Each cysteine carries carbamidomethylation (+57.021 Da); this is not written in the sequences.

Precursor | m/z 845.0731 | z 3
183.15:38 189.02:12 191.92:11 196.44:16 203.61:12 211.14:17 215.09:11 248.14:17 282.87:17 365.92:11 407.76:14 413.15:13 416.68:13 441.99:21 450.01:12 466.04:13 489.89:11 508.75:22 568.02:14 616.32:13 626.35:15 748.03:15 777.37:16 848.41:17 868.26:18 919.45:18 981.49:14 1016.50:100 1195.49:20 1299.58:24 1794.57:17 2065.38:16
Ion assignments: y7 (777.37), y8 +A (848.41), y9 +A (919.45), y10 +P (1016.50), y10++ (508.75)
First choice: FSPLCVSCNEPIIPAAGSEETVR
Match confidence: uncertain

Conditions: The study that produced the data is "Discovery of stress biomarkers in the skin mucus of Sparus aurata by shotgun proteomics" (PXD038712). organism=Sparus aurata. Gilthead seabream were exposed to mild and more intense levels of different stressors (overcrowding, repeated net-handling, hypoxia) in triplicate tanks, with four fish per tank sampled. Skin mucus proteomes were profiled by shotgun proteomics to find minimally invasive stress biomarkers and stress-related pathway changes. Skin mucus diluted, solubilised with DTT/EDTA buffer, cleaned up with a 2D clean-up kit, SP3 preparation, trypsin/LysC digestion; nanoLC C18 (50 cm) on Q Exactive, positive DDA top-10 HCD. The sample: material: skin mucus; treatment: hypoxia. The digest was prepared with trypsin. For these measurements the instrument was Q Exactive.